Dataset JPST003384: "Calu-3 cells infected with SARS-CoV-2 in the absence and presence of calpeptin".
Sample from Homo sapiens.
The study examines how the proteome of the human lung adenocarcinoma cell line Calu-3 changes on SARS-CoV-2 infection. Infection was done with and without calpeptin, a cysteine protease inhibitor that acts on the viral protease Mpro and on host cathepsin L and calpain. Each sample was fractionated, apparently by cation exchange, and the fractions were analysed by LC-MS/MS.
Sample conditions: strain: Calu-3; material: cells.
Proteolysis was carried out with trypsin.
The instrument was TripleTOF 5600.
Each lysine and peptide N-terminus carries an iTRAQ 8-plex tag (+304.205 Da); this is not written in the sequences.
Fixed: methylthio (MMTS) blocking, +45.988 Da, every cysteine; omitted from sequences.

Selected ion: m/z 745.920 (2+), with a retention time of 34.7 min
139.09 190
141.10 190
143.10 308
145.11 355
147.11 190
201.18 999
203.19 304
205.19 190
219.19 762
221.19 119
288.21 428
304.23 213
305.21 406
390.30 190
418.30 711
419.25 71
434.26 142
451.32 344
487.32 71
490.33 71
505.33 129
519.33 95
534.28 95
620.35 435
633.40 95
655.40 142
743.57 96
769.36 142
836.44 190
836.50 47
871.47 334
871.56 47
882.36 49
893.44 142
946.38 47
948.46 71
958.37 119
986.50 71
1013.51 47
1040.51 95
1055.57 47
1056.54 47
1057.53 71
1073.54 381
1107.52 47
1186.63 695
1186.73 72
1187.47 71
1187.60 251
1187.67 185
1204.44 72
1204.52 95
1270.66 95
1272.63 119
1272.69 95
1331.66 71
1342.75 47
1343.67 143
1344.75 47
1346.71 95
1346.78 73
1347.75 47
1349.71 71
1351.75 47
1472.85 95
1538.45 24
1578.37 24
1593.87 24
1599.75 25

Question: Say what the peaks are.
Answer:
305.21  intact tag
390.30  a1
418.30  b1
451.32  y1
487.32  b2-H2O
505.33  b2
620.35  b3
655.40  y3
836.44  b5
871.47  y5
893.44  b6
986.50  y6
1040.51  b7
1073.54  y7

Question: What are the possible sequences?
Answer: ISDSEGFK
Posterior probability: 99%

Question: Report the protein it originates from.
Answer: Splicing factor, proline- and glutamine-rich (SFPQ, P23246), residues 272 to 279.